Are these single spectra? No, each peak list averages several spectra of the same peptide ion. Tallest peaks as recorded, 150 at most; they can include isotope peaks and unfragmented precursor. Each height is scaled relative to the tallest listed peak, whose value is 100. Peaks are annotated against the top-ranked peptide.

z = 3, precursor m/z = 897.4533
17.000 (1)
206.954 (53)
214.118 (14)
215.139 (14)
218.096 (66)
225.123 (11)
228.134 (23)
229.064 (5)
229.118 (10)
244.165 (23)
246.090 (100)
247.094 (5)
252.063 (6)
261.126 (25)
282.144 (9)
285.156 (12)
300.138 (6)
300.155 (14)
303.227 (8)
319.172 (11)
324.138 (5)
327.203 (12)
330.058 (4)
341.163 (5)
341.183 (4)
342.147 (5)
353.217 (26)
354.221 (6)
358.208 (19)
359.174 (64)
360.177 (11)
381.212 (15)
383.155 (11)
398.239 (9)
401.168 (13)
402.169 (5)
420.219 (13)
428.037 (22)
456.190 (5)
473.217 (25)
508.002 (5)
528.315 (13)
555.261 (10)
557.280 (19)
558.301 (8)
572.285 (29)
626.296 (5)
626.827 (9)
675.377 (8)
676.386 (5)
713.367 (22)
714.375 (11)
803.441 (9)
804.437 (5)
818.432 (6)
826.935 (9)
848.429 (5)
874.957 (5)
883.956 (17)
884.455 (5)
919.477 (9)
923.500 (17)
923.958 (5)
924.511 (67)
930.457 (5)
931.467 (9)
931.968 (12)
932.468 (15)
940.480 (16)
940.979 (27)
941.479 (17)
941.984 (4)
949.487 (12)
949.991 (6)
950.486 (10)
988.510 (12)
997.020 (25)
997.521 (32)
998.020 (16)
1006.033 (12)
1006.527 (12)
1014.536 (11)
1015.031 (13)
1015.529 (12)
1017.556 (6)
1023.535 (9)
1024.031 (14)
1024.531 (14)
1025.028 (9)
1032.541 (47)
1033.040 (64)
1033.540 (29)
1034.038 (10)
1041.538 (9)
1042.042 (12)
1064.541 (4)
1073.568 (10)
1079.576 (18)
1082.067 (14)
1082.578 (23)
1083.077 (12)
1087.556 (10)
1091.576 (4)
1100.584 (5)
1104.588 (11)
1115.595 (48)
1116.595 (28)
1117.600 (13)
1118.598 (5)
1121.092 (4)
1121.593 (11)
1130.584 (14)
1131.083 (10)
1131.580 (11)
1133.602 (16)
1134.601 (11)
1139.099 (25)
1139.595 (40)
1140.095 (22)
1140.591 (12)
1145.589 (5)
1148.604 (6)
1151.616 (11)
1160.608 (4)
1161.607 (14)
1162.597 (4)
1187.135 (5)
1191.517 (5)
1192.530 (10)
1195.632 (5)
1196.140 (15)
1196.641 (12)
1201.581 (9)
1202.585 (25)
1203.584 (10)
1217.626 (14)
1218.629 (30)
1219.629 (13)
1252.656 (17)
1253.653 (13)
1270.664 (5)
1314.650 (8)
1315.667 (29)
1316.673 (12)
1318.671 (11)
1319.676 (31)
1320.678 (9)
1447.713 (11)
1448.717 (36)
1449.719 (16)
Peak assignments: y2 244.165, y3 358.208, y5 528.315, y6 675.377, y7 803.441, y9 1017.556, y10 1104.588, y11 1161.607, y12 1218.629, y13 1319.676, y14 1448.717, y18(2+) 923.958, b11(2+) 572.285, b21(2+) 1082.067, y3-NH3 341.183, y10-NH3 1087.556, y12-NH3 1201.581, y6 iso1 676.386, y7 iso1 804.437, b21(2+) iso1 1082.578, b21(2+) iso2 1083.077, y11 iso1 1162.597, y12 iso1 1219.629, y13 iso1 1320.678, y14 iso1 1449.719
Sequences that fit:
#1 NAS[Deamidated]MAVLREIGVETGGSN[Deamidated]VQFAVNPK, probability 0.70
#2 N[Deamidated]AS[Deamidated]MAVLREIGVETGGSNVQFAVNPK, probability 0.10
#3 NAS[Deamidated]MAVLREIGVETGGSNVQ[Deamidated]FAVNPK, probability 0.05

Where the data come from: The specimen is from Escherichia coli. The fragmentation method was HCD.